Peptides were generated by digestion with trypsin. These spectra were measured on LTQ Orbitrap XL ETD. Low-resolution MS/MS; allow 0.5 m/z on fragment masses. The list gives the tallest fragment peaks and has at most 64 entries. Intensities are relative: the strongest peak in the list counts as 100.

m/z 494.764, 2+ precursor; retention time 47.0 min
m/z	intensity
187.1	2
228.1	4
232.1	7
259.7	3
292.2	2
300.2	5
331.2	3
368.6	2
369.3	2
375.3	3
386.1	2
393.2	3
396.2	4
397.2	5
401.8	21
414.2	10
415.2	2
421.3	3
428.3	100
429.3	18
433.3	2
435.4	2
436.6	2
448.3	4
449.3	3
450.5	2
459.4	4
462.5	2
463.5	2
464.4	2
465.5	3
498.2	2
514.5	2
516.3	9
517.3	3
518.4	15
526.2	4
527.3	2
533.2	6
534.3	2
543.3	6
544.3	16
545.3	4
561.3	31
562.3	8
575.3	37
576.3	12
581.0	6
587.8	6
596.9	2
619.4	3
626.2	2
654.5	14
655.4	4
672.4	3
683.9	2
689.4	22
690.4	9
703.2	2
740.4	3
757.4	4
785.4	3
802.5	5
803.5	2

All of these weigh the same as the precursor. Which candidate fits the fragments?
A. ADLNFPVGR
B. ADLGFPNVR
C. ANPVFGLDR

ADLNFPVGR, candidate A. Series b and y, matched ions: 13 for A, 6 for B and 3 for C.

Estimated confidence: 0.99
Annotation:
232.1: y2
331.2: y3
428.3: y4
575.3: y5
689.4: y6
802.5: y7
401.8: y7²⁺
187.1: b2
300.2: b3
414.2: b4
561.3: b5
757.4: b7
396.2: b4-H2O
397.2: b4-NH3
543.3: b5-H2O
544.3: b5-NH3
740.4: b7-NH3
415.2: b4 M+1
429.3: y4 M+1
545.3: b5-NH3 M+1
562.3: b5 M+1
576.3: y5 M+1
690.4: y6 M+1
803.5: y7 M+1